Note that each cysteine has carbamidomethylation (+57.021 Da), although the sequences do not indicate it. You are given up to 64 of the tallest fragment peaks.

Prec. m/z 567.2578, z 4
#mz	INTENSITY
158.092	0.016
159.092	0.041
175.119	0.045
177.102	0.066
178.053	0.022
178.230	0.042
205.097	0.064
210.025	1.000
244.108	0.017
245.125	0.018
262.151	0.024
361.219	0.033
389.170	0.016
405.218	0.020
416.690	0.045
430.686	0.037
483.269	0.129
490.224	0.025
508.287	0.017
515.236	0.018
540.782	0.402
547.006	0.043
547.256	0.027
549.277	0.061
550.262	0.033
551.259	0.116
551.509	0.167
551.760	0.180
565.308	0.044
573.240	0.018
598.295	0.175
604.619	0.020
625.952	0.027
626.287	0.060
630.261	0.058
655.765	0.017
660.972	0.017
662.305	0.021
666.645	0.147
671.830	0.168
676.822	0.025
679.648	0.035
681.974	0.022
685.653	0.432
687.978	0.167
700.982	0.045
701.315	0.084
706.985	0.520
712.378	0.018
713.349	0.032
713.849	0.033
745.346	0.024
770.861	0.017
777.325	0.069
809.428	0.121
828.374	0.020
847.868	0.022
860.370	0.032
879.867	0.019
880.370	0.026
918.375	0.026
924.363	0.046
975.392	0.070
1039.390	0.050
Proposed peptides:
  FGWRDDM(ox)FDDRPFGFVSR, probability 0.99
Formula: C103H140N28O29S
Calculated monoisotopic mass: 2265.0062 Da
Cleavages seen: 17 of 17
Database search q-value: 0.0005
Precursor neutral mass: 2265.002 Da
Order taken from the database: none
Labelled peaks: 158.09 (y(1)-NH3), 159.09 (Imm-W), 175.12 (y(1)), 177.10 (a(2)), 205.10 (b(2)), 244.11 (GW internal), 245.13 (y(2)-NH3), 262.15 (y(2)), 361.22 (y(3)), 389.17 (b(6)++), 405.22 (y(7)++), 483.27 (y(8)++), 508.29 (y(4)), 515.24 (GWRD internal), 540.78 (y(9)++), 551.26 (precursor-CH4SO++++), 551.51 (precursor-CH4SO++++ isotope), 551.76 (precursor-CH4SO++++ 2nd isotope), 565.31 (y(5)), 573.24 (WRDD internal), 598.30 (y(10)++), 625.95 (y(15)+++), 626.29 (y(15)+++ isotope), 662.31 (b(5)), 671.83 (y(11)++), 687.98 (y(16)+++), 706.99 (y(17)+++), 712.38 (y(6)), 713.35 (y(12)-CH4SO++), 713.85 (y(12)-CH4SO++ isotope), 745.35 (y(12)++), 777.33 (b(6)), 809.43 (y(7)), 828.37 (y(14)-CH4SO++), 860.37 (y(14)++), 879.87 (b(14)++), 880.37 (b(14)++ isotope), 924.36 (b(7))

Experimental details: Source species: Magallana hongkongensis. The digesting enzyme was trypsin. Instrument: Orbitrap Fusion Lumos (fragmentation by HCD).